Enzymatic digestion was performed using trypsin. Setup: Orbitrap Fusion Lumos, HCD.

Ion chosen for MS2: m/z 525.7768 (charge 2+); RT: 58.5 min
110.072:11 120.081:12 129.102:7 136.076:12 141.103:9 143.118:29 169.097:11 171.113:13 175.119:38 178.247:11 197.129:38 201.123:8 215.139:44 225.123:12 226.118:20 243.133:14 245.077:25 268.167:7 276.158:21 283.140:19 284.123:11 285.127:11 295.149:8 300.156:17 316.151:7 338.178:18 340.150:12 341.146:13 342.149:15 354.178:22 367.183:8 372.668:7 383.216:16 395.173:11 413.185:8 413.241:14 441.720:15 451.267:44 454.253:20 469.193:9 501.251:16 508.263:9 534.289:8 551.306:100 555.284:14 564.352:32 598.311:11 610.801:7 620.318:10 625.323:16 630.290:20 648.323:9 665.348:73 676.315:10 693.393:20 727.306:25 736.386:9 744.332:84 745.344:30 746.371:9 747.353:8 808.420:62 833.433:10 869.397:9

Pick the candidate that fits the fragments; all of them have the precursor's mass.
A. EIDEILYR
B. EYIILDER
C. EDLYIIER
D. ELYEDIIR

Answer: A (EIDEILYR).

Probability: 0.99
Ions assigned: Y immonium = 136.076; y1 = 175.119; a2 = 215.139; b2-H2O = 225.123; b2 = 243.133; y2 = 338.178; b3-H2O = 340.150; y3 = 451.267; b4-H2O = 469.193; y4 = 564.352; y5 = 693.393; y6 = 808.420